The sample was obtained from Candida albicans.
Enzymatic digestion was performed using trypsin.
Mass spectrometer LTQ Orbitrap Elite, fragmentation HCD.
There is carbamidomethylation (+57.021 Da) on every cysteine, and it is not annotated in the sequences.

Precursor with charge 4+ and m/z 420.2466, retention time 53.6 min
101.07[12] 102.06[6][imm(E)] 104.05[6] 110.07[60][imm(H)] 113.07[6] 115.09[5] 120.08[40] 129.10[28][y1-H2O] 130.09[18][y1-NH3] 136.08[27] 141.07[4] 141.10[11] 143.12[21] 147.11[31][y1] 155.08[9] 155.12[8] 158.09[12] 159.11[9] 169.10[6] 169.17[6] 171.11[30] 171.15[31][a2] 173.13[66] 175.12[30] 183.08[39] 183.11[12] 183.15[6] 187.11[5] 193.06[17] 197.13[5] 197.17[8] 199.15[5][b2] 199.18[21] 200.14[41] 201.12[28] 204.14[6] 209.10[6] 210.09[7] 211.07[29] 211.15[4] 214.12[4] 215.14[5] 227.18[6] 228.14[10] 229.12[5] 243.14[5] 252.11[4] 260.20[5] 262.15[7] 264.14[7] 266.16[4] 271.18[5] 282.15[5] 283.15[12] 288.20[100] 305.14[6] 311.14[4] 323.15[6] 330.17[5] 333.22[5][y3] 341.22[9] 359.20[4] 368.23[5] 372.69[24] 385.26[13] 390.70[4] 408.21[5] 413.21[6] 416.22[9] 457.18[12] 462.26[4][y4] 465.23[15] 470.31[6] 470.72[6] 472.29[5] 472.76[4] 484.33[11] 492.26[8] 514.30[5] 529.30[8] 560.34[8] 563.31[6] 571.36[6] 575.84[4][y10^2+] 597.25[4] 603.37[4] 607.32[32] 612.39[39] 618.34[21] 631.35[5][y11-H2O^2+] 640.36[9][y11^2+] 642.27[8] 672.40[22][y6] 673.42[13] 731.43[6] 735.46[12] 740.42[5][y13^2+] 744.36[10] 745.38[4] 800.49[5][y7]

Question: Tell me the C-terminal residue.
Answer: K, lysine.

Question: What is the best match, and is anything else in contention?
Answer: VVSLEVNHKPLESVK (confidence 99%)

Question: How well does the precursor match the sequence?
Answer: Taking 420.2438 as the calculated m/z, the error equals +6.6 ppm.

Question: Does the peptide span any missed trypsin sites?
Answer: It has none.